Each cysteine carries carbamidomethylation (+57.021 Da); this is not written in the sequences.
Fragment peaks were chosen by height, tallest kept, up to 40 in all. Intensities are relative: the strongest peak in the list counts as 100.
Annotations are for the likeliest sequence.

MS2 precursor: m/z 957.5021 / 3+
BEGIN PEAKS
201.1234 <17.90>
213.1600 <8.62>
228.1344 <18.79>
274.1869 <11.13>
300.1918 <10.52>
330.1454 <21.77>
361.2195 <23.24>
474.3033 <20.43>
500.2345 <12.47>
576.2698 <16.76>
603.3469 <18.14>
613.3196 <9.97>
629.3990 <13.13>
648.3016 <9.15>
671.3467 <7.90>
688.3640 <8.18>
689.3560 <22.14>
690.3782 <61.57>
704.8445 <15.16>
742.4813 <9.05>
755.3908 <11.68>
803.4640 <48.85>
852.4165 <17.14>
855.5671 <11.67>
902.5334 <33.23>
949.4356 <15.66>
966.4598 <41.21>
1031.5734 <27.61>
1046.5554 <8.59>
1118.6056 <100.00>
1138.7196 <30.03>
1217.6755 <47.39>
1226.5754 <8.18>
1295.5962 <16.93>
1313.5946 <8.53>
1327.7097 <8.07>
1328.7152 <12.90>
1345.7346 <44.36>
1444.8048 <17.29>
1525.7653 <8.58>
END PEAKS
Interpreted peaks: y2 +VR = 274.1869, y3 +S = 361.2195, y4 +L = 474.3033, y5 +E = 603.3469, y6 +S = 690.3782, y7 +L = 803.4640, y8 +V = 902.5334, y9 +E = 1031.5734, y10 +S = 1118.6056, y11 +V = 1217.6755, y12 +Q = 1345.7346, y13 +V = 1444.8048, b2 +SL = 201.1234, b3 +V = 300.1918, b5 +M(ox)E = 576.2698, b6 +I = 689.3560, b7 +Y = 852.4165, b8 +N = 966.4598, b10 +PY = 1226.5754, b13 +SIV = 1525.7653, y12-NH3 = 1328.7152, b6-H2O = 671.3467, b8-NH3 = 949.4356, b11-H2O = 1295.5962, int. LV = 213.1600, int. VQ = 228.1344, int. PYSIVQ = 688.3640
Suggested sequence: SLVM(ox)EIYNPYSIVQVSEVLSELSVR
Confidence in the match: 99%
Could also be: nothing close
PTMs: oxidation on M4 | Elemental formula: C128H208N30O42S | Theoretical neutral mass: 2869.4783 Da | Error: +2.1 ppm | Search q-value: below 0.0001 | Taxon: Cupriavidus necator | Precursor neutral mass: 2869.484 Da | Residues whose order the peaks leave open: S1-L2, M4-E5, P9-Y10, S11-I12, V24-R25

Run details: The sample originates from Cupriavidus necator H16. Sample details: strain: H16 (DSM 428); genome: GCA_000009285.2; material: whole cells; setting: chemostat steady state; medium: minimal medium, ammonium limitation (fructose carbon source); dilution rate: 0.20 per hour. The proteins underwent trypsin digestion. The peptide ions were fragmented by HCD; the mass spectrometer was Q Exactive HF.